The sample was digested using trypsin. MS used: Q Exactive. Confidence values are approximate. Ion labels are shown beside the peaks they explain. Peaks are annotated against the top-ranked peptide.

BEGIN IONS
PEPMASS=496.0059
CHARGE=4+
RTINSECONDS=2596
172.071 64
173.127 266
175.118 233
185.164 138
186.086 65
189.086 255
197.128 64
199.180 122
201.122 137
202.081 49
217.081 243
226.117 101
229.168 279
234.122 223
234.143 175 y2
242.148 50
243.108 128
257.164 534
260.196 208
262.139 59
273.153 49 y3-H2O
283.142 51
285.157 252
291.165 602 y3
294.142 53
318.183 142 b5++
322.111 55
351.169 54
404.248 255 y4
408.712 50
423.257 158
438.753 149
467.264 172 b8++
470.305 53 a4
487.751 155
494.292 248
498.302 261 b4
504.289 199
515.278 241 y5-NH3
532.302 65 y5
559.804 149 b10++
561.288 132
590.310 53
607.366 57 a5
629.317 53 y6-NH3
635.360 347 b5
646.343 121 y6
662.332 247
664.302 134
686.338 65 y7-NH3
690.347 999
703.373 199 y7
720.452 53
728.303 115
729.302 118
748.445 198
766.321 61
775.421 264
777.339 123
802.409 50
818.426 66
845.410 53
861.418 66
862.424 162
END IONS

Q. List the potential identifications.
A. REIVHVQAGQC[Carbamidomethyl]GNQIGSK (confidence 90%); REILHVQGGQC[Carbamidomethyl]GNQIGSK (confidence 10%)
More than one peptide fits the precursor and some of the fragments.

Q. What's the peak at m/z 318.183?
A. The peak at m/z 318.183 comes from b5++, that is, the first 5 residues (REIVH), charge 2+.

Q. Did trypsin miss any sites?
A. Number missed: 1, directly after R1.